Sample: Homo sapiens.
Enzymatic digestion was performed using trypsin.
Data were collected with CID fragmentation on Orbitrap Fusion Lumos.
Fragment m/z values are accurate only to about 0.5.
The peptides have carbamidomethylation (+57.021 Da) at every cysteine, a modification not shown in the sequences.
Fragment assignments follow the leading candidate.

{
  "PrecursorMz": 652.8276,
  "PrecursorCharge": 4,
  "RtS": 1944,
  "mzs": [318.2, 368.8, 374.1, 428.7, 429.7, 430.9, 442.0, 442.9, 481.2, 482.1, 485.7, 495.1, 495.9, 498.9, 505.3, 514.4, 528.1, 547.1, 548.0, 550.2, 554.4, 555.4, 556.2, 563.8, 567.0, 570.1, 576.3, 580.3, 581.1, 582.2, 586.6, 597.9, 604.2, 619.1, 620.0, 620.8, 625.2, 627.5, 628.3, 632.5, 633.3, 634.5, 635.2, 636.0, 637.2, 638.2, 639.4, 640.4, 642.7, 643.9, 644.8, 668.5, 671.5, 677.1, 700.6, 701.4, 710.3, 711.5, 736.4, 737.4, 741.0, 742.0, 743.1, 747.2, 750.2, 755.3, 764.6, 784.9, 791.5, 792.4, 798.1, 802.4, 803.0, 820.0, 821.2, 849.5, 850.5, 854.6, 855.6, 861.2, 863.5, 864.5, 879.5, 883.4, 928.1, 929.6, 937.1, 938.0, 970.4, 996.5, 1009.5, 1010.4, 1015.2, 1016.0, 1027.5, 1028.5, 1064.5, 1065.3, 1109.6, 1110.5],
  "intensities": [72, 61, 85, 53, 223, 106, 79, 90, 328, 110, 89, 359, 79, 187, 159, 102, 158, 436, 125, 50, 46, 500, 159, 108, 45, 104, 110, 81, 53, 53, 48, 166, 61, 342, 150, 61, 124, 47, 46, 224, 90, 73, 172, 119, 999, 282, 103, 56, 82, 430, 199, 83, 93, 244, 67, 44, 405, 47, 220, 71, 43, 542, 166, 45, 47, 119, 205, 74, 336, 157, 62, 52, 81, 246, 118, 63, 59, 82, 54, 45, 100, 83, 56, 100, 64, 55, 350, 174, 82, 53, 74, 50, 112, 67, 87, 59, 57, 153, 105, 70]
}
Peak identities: 318.2: y3 +NGK | 481.2: y4 +Y | 580.3: y5 +V | 637.2: y6 +G | 736.4: y7 +V | 883.4: y8 +M(+15.99) | 970.4: y9 +S | 1027.5: y10 +G | 514.4: y10^2 | 563.8: y11^2 +V | 742.0: b12^2 | 495.1: b12^3 | 791.5: b13^2 +V | 820.0: b14^2 +G | 863.5: b15^2 +S | 937.1: b16^2 +M(+15.99) | 1015.2: b18^2 +VG | 1064.5: b19^2 +V | 1009.5: y10-H2O | 547.1: b14^3 or b9^2 | 619.1: y6-H2O or b16-H2O^3 | 482.1: y4+i | 638.2: y6+i | 737.4: y7+i | 1028.5: y10+i
Candidate peptides:
1. THLRDMIILPEM(+31.99)VGSM(+15.99)VGVYNGK, good
PTMs: dioxidation on M12 and oxidation on M16; Calculated monoisotopic mass: 2607.2859 Da; Precursor error: -1.8 ppm; Bonds covered: 9 of 22; Residues whose order the peaks leave open: T1-M12, N21-K23